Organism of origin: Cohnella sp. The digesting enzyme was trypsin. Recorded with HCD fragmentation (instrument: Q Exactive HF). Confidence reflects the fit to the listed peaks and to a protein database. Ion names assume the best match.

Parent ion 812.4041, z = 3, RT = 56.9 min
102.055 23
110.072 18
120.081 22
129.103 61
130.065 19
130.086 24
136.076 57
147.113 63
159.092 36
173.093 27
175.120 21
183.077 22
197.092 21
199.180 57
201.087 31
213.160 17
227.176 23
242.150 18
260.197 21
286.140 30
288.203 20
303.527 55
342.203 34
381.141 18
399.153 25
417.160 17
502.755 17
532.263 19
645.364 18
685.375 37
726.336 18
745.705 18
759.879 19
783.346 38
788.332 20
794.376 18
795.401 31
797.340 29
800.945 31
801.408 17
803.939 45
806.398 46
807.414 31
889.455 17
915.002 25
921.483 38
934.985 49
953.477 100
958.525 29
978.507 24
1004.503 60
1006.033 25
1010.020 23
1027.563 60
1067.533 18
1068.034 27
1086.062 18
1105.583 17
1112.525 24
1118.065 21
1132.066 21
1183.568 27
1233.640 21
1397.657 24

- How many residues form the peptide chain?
  21 residues long.

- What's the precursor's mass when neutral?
  Multiplying (m/z − 1.00728) by 3 gives a neutral mass of 2434.190 Da.

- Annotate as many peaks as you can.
  y_1 +R = 175.120; y_2 +L = 288.203; y_4 +DE = 532.263; y_5 +I = 645.364; y_8 +PFD = 1004.503; y_8++ = 502.755; y_10 +TK = 1233.640; y_14++ = 889.455; y_16++ +GA = 953.477; y_17++ +L = 1010.020; y_18++ +D = 1067.533; y_19++ +T = 1118.065; y_19+++ = 745.705; b_2 +EA = 201.087; b_4 +TD = 417.160; y_16-CH4SO++ = 921.483; y_19-CH4SO++ = 1086.062; b_2-H2O = 183.077; b_4-H2O = 399.153; a_1 = 102.055; a_2 = 173.093; parent-H2O+++ = 806.398; internal LGA = 242.150; internal DLG = 286.140; imm. H = 110.072; imm. F = 120.081; y_18++ isotope = 1068.034

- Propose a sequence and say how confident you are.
  EATDLGALM(ox)HFTKPFDIDELR
ID confidence: 0.99